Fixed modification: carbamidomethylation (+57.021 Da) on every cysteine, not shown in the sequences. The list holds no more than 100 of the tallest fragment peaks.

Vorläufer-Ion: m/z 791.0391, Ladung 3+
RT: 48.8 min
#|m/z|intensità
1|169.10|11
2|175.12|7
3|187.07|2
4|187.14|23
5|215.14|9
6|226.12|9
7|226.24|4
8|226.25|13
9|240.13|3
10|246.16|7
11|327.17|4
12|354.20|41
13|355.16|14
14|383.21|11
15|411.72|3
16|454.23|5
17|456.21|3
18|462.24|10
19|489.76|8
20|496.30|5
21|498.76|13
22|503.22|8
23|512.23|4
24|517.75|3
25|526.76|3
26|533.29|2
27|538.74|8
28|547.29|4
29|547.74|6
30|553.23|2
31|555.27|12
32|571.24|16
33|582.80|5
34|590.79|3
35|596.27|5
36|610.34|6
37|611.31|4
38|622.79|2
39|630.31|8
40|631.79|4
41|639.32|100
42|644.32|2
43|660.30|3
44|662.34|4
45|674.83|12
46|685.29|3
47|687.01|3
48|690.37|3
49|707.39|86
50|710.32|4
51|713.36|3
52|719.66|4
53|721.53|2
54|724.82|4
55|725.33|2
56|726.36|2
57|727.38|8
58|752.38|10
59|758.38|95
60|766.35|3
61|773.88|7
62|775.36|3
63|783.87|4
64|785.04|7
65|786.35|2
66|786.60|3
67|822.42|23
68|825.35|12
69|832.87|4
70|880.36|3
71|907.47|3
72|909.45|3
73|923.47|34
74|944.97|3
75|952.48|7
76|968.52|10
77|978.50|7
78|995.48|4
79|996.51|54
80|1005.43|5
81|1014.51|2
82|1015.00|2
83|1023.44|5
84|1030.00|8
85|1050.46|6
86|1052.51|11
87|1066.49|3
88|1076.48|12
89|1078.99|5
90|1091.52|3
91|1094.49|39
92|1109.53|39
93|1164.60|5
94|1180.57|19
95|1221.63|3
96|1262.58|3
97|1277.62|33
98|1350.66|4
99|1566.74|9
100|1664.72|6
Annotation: 169.10 internal AP | 175.12 y1 | 187.07 internal GE | 187.14 a2 | 215.14 b2 | 226.12 internal PAG | 240.13 internal APA | 246.16 y2 | 354.20 y6^2 | 355.16 internal PAGE | 383.21 y3 | 411.72 y7^2 | 456.21 internal PAGET | 462.24 y8^2 | 496.30 y4 | 498.76 b10-H3PO4^2 | 503.22 b9-H2O^2 | 512.23 b9^2 | 517.75 y9-H2O^2 | 526.76 y9^2 | 538.74 b10-H2O^2 | 547.29 b11-H3PO4^2 | 547.74 b10^2 | 555.27 y10^2 | 571.24 internal PAGETD | 582.80 b12-H3PO4^2 | 590.79 y11^2 | 596.27 b11^2 | 610.34 y5 | 611.31 b13-H3PO4^2 | 622.79 b12-H2O^2 | 630.31 y12-H2O^2 | 631.79 b12^2 | 639.32 y12^2 | 660.30 b13^2 | 674.83 y13^2 | 690.37 y6-NH3 | 707.39 y6 | 710.32 b6 | 719.66 y20^3 | 724.82 b14^2 | 726.36 b15-H3PO4^2 | 727.38 b7-H3PO4 | 758.38 precursor-H3PO4^3 | 773.88 y15^2 | 783.87 b16-H3PO4^2 | 785.04 precursor-H2O^3 | 822.42 y7 | 825.35 b7 | 832.87 b16^2 | 909.45 y17^2 | 923.47 y8 | 944.97 y18^2 | 995.48 y19^2 | 996.51 b10-H3PO4 | 1005.43 b9-H2O | 1023.44 b9 | 1030.00 y20-H3PO4^2 | 1052.51 y9 | 1066.49 a10 | 1076.48 b10-H2O | 1078.99 y20^2 | 1091.52 y10-H2O | 1094.49 b10 | 1109.53 y10 | 1164.60 b12-H3PO4 | 1180.57 y11 | 1221.63 b13-H3PO4 | 1262.58 b12 | 1277.62 y12 | 1350.66 b14-H3PO4 | 1566.74 b16-H3PO4 | 1664.72 b16
Leading candidate: TLS[+79.9663]TARDPTAPAGETDPNLHAR
Assignment confidence: good, 90%
Close rivals: TLST[+79.9663]ARDPTAPAGETDPNLHAR [speculative, 5%]
Too few site-determining ions to place the modification firmly.
Modified residues: phosphorylation on S3; Formula: C95H156N31O38P; Mass error: -0.4 ppm; Share of listed intensity explained: 89%; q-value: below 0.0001; Measured neutral mass: 2370.095 Da; Residues whose order the peaks leave open: T1-L2, P8-T9

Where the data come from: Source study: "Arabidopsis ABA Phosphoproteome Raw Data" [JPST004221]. Taxonomy: Arabidopsis thaliana. Experimental condition: strain: Col-0; genotype: wild type; material: root; treatment: abscisic acid (ABA); dose: 50 µM; time: 0 min; extract: phosphopeptide enrichment (HAMMOC). Proteins were proteolysed with trypsin. Recorded with HCD fragmentation (instrument: Q Exactive).